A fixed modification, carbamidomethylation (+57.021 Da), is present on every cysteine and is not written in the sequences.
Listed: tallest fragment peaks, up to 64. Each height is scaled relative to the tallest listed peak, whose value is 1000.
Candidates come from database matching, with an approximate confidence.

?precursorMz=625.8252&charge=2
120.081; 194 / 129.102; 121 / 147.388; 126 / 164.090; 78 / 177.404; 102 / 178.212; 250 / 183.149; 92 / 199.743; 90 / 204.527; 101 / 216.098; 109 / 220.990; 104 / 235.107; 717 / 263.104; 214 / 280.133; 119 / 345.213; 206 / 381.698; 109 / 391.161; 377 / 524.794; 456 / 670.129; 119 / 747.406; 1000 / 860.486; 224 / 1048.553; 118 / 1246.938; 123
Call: DFQLPFGTPTK (strong, 90%)
Modified residues: none
Calculated monoisotopic mass: 1249.6343 Da
Precursor mass error: +1.2 ppm
Matched intensity: 59%
Bonds covered: 4 of 10
Organism: Trichoplusia ni
Neutral mass: 1249.636 Da
Stretches of unproven order: D1-F2, P5-T8, P9-K11
Assigned peaks: y3 at 345.213 | y7 at 747.406 | y8 at 860.486 | b2 at 263.104 | b3 at 391.161 | y1-H2O at 129.102 | a2 at 235.107 | imm. F at 120.081

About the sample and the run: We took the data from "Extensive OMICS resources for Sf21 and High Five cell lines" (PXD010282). Organisms in this study: Spodoptera frugiperda and Trichoplusia ni. The sample: strain: High Five; material: cells; extract: tryptic peptides, high pH reversed-phase prefractionated; method: MaxQuant Andromeda peak list, HCD FTMS. Proteins were digested with trypsin. Peaks come from MaxQuant's processed lists, in which most multiply charged fragments are given as 1+.